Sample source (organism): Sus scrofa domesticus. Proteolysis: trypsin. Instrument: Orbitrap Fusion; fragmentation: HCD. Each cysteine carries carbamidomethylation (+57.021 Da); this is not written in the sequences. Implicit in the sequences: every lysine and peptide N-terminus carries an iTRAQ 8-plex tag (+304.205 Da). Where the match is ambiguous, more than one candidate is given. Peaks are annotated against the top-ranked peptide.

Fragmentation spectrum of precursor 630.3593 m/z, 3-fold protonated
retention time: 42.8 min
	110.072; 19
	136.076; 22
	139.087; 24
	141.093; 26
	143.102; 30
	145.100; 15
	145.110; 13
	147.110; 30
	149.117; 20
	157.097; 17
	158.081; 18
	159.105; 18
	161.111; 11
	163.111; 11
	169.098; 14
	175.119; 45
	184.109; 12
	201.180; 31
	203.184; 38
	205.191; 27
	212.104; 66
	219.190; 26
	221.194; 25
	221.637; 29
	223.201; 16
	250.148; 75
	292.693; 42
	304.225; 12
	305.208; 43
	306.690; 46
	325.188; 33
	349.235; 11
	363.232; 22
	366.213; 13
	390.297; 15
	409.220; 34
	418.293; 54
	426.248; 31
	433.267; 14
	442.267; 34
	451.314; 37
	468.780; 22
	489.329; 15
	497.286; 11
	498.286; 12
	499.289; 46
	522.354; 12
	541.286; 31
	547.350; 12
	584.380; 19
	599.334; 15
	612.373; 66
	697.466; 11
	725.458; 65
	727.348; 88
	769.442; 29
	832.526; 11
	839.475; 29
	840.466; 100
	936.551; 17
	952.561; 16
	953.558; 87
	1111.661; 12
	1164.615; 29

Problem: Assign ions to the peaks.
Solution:
ion	m/z
y1	175.119
y5	541.286
y7	727.348
y11	1164.615
b1	442.267
b1 2+	221.637
b2	499.289
b2 2+	250.148
b3	612.373
b3 2+	306.690
b4	725.458
b4 2+	363.232
b6	936.551
b6 2+	468.780
a3	584.380
a4	697.466
IPN internal	325.188
immonium H	110.072

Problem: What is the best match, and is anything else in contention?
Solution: HGLIPNLLGEGTHAR, firm

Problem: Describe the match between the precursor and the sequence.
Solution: The error is -1.3 ppm, given a calculated m/z of 630.3601.